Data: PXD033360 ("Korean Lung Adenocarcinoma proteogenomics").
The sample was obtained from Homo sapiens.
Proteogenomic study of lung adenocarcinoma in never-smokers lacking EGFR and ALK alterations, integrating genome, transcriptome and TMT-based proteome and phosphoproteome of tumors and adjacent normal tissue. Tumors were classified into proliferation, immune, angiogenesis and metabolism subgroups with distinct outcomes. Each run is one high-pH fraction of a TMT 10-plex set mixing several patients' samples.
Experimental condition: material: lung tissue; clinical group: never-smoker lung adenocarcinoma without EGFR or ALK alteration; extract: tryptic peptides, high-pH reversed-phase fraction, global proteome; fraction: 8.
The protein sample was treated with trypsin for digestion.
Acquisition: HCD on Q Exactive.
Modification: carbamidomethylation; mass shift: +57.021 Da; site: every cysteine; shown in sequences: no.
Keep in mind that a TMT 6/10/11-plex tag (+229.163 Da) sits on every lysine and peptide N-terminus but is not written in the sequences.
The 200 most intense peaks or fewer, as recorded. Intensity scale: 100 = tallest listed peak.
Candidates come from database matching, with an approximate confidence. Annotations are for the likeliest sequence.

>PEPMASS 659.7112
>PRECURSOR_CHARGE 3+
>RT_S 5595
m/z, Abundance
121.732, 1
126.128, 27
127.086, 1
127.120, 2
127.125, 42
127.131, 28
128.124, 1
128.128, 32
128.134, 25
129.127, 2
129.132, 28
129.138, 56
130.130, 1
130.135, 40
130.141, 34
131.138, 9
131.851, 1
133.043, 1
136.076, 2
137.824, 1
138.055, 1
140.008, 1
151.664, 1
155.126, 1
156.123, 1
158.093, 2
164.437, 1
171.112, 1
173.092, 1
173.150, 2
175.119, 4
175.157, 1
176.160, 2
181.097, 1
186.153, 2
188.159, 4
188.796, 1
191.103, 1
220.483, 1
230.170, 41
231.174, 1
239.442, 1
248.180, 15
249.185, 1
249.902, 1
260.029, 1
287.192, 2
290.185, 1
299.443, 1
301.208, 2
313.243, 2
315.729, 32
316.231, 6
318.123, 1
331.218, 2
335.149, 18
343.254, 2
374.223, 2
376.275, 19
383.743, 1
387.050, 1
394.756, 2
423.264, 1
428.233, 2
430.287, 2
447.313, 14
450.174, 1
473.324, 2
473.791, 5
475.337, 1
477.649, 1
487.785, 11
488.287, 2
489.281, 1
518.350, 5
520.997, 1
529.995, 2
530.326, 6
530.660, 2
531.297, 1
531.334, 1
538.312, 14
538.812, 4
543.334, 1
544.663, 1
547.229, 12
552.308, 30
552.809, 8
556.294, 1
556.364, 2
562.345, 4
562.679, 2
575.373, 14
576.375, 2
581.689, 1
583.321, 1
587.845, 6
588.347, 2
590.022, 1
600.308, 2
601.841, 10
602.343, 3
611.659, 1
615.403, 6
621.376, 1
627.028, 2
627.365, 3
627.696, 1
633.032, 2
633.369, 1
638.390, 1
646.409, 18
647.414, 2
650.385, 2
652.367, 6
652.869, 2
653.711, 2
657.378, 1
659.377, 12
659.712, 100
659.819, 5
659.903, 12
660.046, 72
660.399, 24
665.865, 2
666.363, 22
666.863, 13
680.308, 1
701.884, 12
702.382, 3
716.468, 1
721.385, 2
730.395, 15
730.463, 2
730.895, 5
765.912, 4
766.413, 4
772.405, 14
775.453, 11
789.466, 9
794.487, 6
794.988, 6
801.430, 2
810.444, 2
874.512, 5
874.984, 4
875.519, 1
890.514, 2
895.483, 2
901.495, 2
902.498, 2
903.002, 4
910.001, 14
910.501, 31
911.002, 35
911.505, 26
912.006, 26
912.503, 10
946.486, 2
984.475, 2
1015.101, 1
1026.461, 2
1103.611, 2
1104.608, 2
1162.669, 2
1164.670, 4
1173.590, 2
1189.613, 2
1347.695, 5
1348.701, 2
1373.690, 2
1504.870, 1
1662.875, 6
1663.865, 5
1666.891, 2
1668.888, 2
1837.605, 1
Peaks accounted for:
126.128 → reporter ion
127.120 → reporter ion
127.125 → reporter ion
127.131 → reporter ion
128.124 → reporter ion
128.128 → reporter ion
128.134 → reporter ion
129.127 → reporter ion
129.132 → reporter ion
129.138 → reporter ion
130.130 → reporter ion
130.135 → reporter ion
130.141 → reporter ion
131.138 → reporter ion
230.170 → cleaved tag
231.174 → cleaved tag 13C
287.192 → b1+
374.223 → b2+
376.275 → y1+
394.756 → b4++
423.264 → b5++
430.287 → y2-NH3+
447.313 → y2+
487.785 → b6++
488.287 → b6++ 13C
518.350 → y3+
552.308 → b7++
552.809 → b7++ 13C
575.373 → y4+
576.375 → y4+ 13C
601.841 → b8++
602.343 → b8++ 13C
646.409 → y5+
647.414 → y5+ 13C
653.711 → parent-H2O+++
659.712 → parent+++
660.046 → parent+++ 13C
666.363 → b9++
666.863 → b9++ 13C
701.884 → b10++
702.382 → b10++ 13C
721.385 → b11-H2O++
730.395 → b11++
730.895 → b11++ 13C
765.912 → b12++
766.413 → b12++ 13C
775.453 → y6+
801.430 → b13++
874.512 → y7+
875.519 → y7+ 13C
1103.611 → b7+
1104.608 → b7+ 13C
1189.613 → y10+
Possible identities:
1) GSGKGEEVEAGAAK	high, 99%
Mods: only the fixed ones | Chemical formula: C76[13C]12H148N19[15N]3O28 | Calculated mass: 1976.1147 Da | Share of listed intensity explained: 60% | Species: Homo sapiens | Neutral mass: 1976.112 Da | Stretches of unproven order: G3-K4